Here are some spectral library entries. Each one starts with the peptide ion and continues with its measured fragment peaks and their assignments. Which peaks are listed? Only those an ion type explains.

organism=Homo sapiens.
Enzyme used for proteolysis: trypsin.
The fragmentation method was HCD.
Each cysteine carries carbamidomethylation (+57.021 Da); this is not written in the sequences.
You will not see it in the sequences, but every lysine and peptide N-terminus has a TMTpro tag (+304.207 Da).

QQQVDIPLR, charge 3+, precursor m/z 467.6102
Mz 903.483 Int 4 = b5+
Mz 840.490 Int 7 = y7+
Mz 823.465 Int 6 = y7-NH3+
Mz 712.433 Int 23 = y6+
Mz 689.389 Int 19 = b3+
Mz 672.362 Int 5 = b3-NH3+
Mz 661.395 Int 5 = a3+
Mz 613.365 Int 64 = y5+
Mz 561.331 Int 37 = b2+
Mz 544.304 Int 9 = b2-NH3+
Mz 533.336 Int 8 = a2+
Mz 498.339 Int 84 = y4+
Mz 481.313 Int 4 = y4-NH3+
Mz 433.273 Int 100 = b1+
Mz 405.278 Int 13 = a1+
Mz 385.255 Int 58 = y3+
Mz 368.229 Int 34 = y3-NH3+
Mz 305.215 Int 45 = cleaved tag
Mz 288.203 Int 5 = y2+
Mz 271.176 Int 7 = y2-NH3+
Mz 215.102 Int 3 = VD internal
Mz 211.144 Int 10 = IP internal
Mz 193.131 Int 6 = y3++
Mz 183.149 Int 14 = IP-CO internal
Mz 175.119 Int 44 = y1+
Mz 158.092 Int 5 = y1-NH3+
Mz 112.087 Int 3 = immonium R-NH3
Match confidence: 99%